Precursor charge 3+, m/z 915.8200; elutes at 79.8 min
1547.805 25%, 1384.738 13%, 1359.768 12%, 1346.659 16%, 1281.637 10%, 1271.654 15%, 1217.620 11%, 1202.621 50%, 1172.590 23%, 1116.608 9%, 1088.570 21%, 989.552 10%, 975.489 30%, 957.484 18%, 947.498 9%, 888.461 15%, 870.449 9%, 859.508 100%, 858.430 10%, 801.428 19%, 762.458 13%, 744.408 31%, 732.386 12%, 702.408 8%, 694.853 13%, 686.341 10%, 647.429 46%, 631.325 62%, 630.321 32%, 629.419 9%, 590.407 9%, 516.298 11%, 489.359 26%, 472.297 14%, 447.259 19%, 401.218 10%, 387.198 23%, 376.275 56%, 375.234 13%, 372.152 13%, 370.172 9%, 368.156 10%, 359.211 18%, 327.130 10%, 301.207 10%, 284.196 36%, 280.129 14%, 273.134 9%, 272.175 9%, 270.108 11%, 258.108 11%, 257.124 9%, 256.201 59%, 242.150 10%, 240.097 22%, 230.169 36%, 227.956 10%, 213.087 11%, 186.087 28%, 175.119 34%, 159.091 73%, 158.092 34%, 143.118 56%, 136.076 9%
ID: [TMT6plex]-ASQDIGSSLNWLQQEPDGTIK[TMT6plex]
Probability: 0.99
Modifications: a TMT 6/10/11-plex tag on the N-terminus and a TMT 6/10/11-plex tag on K21 | Share of listed intensity explained: 53% | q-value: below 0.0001 | Measured neutral mass: 2744.438 Da
Assignments: 159.091 Imm-W; 213.087 internal-PD; 230.169 cleaved tag; 240.097 internal-QE-H2O; 242.150 internal-LQ; 257.124 internal-QQ; 258.108 internal-QE; 270.108 internal-PDG; 301.207 b1; 376.275 y1; 489.359 y2; 516.298 b3; 590.407 y3; 629.419 y4-H2O; 631.325 b4; 647.429 y4; 744.408 b5; 762.458 y5; 801.428 b6; 859.508 y6; 870.449 b7-H2O; 888.461 b7; 947.498 a8; 957.484 b8-H2O; 975.489 b8; 1088.570 b9; 1116.608 y8; 1202.621 b10

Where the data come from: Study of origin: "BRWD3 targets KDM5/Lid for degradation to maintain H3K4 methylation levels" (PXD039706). The sample was prepared from Drosophila melanogaster. Proteins were cut into peptides with trypsin. Fragmentation by HCD; spectra measured on Orbitrap Fusion.